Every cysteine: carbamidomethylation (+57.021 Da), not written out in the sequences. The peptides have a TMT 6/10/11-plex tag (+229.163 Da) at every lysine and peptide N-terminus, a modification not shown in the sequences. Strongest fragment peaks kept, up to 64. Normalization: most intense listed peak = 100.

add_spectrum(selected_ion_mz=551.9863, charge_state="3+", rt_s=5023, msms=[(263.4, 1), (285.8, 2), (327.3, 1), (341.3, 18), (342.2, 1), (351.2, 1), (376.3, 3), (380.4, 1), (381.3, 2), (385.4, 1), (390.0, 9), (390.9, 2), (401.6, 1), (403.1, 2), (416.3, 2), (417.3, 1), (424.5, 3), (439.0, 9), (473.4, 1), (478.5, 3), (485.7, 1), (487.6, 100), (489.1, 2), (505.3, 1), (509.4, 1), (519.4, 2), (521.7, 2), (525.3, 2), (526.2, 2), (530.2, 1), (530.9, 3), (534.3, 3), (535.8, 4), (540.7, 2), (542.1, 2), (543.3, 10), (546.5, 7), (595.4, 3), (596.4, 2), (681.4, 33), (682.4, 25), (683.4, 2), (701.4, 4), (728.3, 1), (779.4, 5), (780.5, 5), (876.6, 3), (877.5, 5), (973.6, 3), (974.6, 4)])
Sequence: WHQPPPSPLPLR
How sure: 99%
PTMs: only the fixed ones | Molecular formula: C76[13C]4H121N20[15N]O17 | Monoisotopic mass: 1652.9354 Da | Precursor error: +1.0 ppm | Bonds covered: 4 of 11 | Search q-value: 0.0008 | Source protein: Male-specific lethal 1 homolog (MSL1, Q68DK7) | Location: 436-447 | Taxon: Homo sapiens | Order taken from the database: W1-Q3, P6-S7, P8-R12
Ions assigned: y5 595.4, y7 779.4, y8 876.6, y8++ 439.0, y9 973.6, y9++ 487.6, b3 681.4, b3++ 341.3, y10-NH3++ 543.3, b4++ or y7++ 390.0

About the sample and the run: The sample derives from Homo sapiens. Peptides were produced with trypsin as the protease. Instrument used: Orbitrap Fusion Lumos. Fragmentation used: CID. Low-resolution MS/MS; allow 0.5 m/z on fragment masses.